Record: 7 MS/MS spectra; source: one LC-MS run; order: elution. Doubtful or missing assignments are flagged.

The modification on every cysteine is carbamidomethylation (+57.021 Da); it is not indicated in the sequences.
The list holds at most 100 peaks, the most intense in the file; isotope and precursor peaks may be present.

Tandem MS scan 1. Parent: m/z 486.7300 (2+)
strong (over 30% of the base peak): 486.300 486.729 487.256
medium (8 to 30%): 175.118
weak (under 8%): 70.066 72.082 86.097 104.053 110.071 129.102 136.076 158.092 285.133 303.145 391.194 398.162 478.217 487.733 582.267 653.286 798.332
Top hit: YRFDSER [possible, 50%] or other [possible, 50%]
Precursor neutral mass: 971.445 Da
Peak labels: imm(Y) = 136.08 | y1-NH3 = 158.09 | y1 = 175.12 | b2-NH3 = 303.15 | y3 = 391.19 | p-NH3++ = 478.22 | p++ = 486.73 | b4 = 582.27 | y5 = 653.29 | b6 = 798.33

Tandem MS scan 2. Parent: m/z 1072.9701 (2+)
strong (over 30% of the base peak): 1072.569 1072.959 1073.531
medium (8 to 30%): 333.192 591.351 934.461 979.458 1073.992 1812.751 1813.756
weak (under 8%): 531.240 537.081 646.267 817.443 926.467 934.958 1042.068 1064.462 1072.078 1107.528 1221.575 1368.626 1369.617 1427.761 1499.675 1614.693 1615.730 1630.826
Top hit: TSDNLDMFNGAPDRYDWK [probable, 90%]
Molecular formula: C93H133N25O32S
Calculated monoisotopic mass: 2143.9269 Da
Share of listed intensity explained: 27%
Cleavages seen: 7 of 17
Species: Pseudomonas putida
Precursor neutral mass: 2143.926 Da
Peak labels: y2 = 333.19 | b5 = 531.24 | b6 = 646.27 | y7 = 979.46 | p-NH3++ = 1064.46 | y9 = 1107.53 | y10 = 1221.58 | y11 = 1368.63 | y12 = 1499.68 | y13 = 1614.69 | b16 = 1812.75 | b16 13C = 1813.76

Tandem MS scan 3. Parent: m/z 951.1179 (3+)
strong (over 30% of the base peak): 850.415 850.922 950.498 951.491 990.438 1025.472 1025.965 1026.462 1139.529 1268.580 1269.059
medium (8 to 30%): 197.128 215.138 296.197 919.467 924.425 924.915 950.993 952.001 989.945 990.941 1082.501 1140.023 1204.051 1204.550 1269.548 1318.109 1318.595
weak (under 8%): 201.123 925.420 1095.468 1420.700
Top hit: unassigned
Precursor neutral mass: 2850.332 Da

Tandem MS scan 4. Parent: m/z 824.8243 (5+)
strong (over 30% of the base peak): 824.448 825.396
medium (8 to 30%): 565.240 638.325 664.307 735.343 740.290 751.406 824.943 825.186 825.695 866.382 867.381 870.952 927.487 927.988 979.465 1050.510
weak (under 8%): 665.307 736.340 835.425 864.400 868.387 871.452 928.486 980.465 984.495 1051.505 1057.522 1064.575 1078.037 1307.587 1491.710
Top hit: [-17.0265]-QQIITADHDQHKEQIAQWLLANETFDKAIIFTNTR [possible, 60%] or other [possible, 40%]
Precursor neutral mass: 4119.085 Da
Peak labels: y5 = 638.33 | y6 = 751.41 | y14++ = 835.43 | y15++ = 870.95 | y15++ 13C = 871.45 | y16++ = 927.49 | y16++ 13C = 927.99 | y16++ 13C2 = 928.49 | b17++ = 984.50

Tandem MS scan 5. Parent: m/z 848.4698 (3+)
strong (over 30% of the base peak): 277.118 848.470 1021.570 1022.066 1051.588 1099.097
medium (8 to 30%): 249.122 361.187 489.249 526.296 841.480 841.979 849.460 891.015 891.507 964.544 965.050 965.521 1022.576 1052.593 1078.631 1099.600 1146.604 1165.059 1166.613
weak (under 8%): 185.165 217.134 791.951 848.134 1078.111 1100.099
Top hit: SGPFINFVVTGQTALPLIELDRR [probable, 90%]
Molecular formula: C116H187N31O33
Calculated monoisotopic mass: 2542.3908 Da
Share of listed intensity explained: 47%
Cleavages seen: 6 of 22
Species: Pseudomonas putida
Precursor neutral mass: 2542.388 Da
Peak labels: NFV internal = 361.19 | y14++ = 791.95 | y15++ = 841.48 | y15++ 13C = 841.98 | p+++ = 848.47 | y16++ = 891.02 | y17++ = 964.54 | y17++ 13C = 965.05 | y18++ = 1021.57 | y18++ 13C = 1022.07 | y18++ 13C2 = 1022.58 | y19++ = 1078.11

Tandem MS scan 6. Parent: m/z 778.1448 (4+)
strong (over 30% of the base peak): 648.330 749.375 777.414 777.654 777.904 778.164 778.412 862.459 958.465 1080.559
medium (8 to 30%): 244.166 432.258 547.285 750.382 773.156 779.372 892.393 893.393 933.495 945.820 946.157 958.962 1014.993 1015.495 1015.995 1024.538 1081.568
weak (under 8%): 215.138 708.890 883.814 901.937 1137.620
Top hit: no reliable match
Precursor neutral mass: 3108.550 Da

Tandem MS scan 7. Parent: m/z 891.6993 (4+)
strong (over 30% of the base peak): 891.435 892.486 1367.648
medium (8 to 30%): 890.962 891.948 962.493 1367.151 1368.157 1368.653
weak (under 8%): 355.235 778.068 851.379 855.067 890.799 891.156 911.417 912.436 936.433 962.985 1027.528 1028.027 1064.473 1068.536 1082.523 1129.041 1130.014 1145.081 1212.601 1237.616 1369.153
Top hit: unknown
Precursor neutral mass: 3562.768 Da

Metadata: Source species: Pseudomonas putida KT2440. The sample: strain: PaW85 (KT2440 isogenic); material: whole cells; genotype: wild type; medium: M9 glucose + casamino acids; time: mid-log phase. Peptides were generated by digestion with trypsin. Source instrument: LTQ Orbitrap XL.